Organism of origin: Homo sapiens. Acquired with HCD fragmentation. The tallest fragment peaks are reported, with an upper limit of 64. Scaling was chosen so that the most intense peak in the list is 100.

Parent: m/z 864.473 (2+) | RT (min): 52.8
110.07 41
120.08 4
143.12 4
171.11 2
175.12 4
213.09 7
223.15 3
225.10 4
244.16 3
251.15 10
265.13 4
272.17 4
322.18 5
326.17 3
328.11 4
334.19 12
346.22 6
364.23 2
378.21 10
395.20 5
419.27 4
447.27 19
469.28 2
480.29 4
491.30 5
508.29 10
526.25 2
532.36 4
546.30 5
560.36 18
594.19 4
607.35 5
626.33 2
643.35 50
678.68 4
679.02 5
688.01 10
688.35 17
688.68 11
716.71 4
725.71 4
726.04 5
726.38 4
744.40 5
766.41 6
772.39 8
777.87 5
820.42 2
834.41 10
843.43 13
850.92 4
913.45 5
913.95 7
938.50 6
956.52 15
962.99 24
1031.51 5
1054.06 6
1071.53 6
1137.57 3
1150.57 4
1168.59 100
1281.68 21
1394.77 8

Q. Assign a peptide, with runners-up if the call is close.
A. PVHLLPDIAEPGSVAGR
ID confidence: confident, 99%

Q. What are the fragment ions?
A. y12 = 1168.59; y7 = 643.35; Imm-H = 110.07; y13 = 1281.68; b4 = 447.27; b5 = 560.36; y10 = 956.52; y9 = 843.43; b3 = 334.19; int. HL = 251.15; y14 = 1394.77; y8 = 772.39; int. PD = 213.09; y15(2+) = 766.41; y10-H2O = 938.50; y6 = 546.30; y1 = 175.12; a5 = 532.36; a4 = 419.27; int. VA-CO = 143.12; int. HL-CO = 223.15; int. LPD = 326.17; int. HLL = 364.23; int. PDIAE = 526.25; y7-NH3 = 626.33; int. VA = 171.11

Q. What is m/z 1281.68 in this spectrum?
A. m/z 1281.68: y13, the last 13 residues (LPDIAEPGSVAGR), charge 1+.

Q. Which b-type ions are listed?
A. b3, b4 and b5.